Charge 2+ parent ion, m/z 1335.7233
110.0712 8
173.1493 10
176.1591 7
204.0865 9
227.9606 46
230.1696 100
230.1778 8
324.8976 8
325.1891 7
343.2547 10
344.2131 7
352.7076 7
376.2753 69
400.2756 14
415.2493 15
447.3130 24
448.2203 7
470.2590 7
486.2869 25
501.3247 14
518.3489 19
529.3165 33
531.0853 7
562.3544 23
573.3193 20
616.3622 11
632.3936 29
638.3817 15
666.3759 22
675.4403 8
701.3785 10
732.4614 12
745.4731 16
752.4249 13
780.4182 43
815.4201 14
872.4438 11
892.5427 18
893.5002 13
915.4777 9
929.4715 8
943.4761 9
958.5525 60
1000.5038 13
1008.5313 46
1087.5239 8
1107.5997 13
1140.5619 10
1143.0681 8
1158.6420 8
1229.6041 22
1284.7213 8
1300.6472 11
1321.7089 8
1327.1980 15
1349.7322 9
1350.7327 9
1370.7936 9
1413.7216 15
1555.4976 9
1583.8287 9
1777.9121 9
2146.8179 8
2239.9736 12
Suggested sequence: (tmt)-NAASAGNGAGSAAALVAEPEGIWK(tmt) - fairly high
Modifications: a TMT 6/10/11-plex tag on the N-terminus and a TMT 6/10/11-plex tag on K24; Calculated monoisotopic mass: 2669.4179 Da; Mass error: +5.3 ppm; Share of listed intensity explained: 47%; Backbone bonds with an ion: 20 of 23
Matched peaks: intact tag (230.17) | b1 (344.21) | y1 (376.28) | b2 (415.25) | b3 (486.29) | y2 (562.35) | b4 (573.32) | y3 (675.44) | b6 (701.38) | y4 (732.46) | b7 (815.42) | b8 (872.44) | a9 (915.48) | b9 (943.48) | y6 (958.55) | b10 (1000.50) | b11 (1087.52) | b12-H2O (1140.56) | y8 (1158.64) | b13 (1229.60) | b14 (1300.65) | precursor-NH3²⁺ (1327.20) | y10 (1370.79) | b15 (1413.72) | b17 (1583.83)

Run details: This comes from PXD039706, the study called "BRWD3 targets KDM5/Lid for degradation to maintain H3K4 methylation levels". The sample was taken from Drosophila melanogaster. Sample details: material: embryos; time: 18-24 h after egg laying; extract: anti-HA immunoprecipitation; mixed conditions: BRWD3-HA IP and Oregon-R control IP, 3 replicates each. For digestion, trypsin was used. Mass spectrometer: Orbitrap Fusion. Fragmentation method: HCD.